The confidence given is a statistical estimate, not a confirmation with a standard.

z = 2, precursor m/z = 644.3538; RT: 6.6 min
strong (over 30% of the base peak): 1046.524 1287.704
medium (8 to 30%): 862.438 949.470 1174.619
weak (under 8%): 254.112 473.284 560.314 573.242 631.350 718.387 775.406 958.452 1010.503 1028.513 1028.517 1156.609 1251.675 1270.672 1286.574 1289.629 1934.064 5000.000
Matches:
1) LKPSSGSASGAVAR: 0.99
Mods: none
Elemental formula: C53H94N18O19
Precursor error: -0.9 ppm
Backbone bonds with an ion: 9 of 13
Precursor neutral mass: 1286.693 Da
Order taken from the database: G10-R14
Fragment ions:
y12: 1046.524
parent: 1287.704
y10: 862.438
y11: 949.470
y13: 1174.619
y9: 775.406
y8: 718.387
y7: 631.350
y6: 560.314
y5: 473.284
y12-H2O: 1028.513
y13-H2O: 1156.609

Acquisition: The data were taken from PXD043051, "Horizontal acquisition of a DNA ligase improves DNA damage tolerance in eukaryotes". The sample analysed here came from Adineta vaga. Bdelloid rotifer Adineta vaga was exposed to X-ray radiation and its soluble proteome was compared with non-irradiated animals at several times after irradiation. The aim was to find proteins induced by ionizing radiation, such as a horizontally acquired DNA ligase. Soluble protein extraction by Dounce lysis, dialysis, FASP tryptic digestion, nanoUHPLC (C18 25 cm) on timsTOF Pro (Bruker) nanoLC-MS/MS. Recorded for this sample: material: whole animal soluble protein extract. The enzyme used for digestion was trypsin. What were the spectra measured on? timsTOF Pro.